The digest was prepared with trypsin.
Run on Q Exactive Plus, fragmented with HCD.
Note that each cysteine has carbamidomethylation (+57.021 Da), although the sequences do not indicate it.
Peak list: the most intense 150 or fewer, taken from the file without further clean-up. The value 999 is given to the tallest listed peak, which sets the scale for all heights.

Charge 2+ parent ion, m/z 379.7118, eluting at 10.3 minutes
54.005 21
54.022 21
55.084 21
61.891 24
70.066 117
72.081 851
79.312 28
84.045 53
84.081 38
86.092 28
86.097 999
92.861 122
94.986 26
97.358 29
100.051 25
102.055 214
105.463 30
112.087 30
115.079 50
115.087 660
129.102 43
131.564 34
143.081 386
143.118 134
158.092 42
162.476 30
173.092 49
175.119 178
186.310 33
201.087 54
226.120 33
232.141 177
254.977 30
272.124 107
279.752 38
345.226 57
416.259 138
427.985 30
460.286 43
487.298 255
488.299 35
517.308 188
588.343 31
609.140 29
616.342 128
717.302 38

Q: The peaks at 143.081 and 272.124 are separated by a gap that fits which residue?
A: A difference of 129.043 is observed; it matches glutamate (E), residue mass 129.043.

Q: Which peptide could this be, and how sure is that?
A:
#1 AAEAALGR (prob. 0.99)

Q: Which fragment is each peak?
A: 84.045 = Imm-E-H2O, 86.097 = Imm-L/I, 102.055 = Imm-E, 112.087 = Imm-R-NH3, 115.087 = a2, 143.081 = b2, 158.092 = y1-NH3, 173.092 = internal AE-CO, 175.119 = y1, 201.087 = internal AE, 232.141 = y2, 272.124 = b3, 345.226 = y3, 416.259 = y4, 487.298 = y5, 488.299 = y5 13C, 616.342 = y6